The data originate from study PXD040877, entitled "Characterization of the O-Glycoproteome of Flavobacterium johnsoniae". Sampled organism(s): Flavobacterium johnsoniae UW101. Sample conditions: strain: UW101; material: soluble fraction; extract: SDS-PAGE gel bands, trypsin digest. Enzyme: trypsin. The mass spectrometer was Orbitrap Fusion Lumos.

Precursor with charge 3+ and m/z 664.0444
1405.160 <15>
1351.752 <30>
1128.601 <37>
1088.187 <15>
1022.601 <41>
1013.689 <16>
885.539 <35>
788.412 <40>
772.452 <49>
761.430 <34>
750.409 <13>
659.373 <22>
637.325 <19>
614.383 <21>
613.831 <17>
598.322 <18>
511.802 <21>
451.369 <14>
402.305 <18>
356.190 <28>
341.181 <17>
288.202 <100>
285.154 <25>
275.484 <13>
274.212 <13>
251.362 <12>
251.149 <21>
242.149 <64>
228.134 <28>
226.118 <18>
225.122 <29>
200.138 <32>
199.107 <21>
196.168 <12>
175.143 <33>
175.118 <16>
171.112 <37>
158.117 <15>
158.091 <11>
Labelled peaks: -
First choice: unknown
Observed mass: 1989.111 Da